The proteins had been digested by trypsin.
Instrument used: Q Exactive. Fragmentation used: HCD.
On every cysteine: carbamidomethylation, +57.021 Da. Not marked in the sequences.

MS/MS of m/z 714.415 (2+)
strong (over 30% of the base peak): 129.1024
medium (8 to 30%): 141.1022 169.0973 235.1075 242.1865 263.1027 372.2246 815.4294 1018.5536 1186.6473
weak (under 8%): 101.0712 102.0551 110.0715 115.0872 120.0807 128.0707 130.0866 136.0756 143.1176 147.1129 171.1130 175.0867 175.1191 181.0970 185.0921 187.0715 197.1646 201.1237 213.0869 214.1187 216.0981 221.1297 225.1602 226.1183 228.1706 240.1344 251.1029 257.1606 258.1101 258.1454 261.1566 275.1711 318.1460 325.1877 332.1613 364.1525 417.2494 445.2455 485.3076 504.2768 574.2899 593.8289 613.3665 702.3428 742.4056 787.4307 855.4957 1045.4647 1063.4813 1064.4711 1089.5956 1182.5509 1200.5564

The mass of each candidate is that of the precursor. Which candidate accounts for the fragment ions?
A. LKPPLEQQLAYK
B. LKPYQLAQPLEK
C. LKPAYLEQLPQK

Option: C; peptide: LKPAYLEQLPQK. Matched b and y ion counts: 5 for A, 6 for B and 12 for C.

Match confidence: almost certain
Explained peaks: 129.10 = y1-H2O | 1186.65 = y10 | 372.22 = y3 | 242.19 = b2 | 1018.55 = y8 | 147.11 = y1 | 332.16 = internal-PAY | 855.50 = y7 | 702.34 = internal-PAYLEQ | 742.41 = y6 | 130.09 = y1-NH3 | 1089.60 = y9 | 593.83 = y10^2+ | 275.17 = y2 | 136.08 = immonium Y | 258.15 = y2-NH3 | 101.07 = immonium Q | 613.37 = y5 | 485.31 = y4 | 445.25 = internal-PAYL | 257.16 = y2-H2O | 574.29 = internal-PAYLE | 225.16 = b2-NH3 | 102.06 = immonium E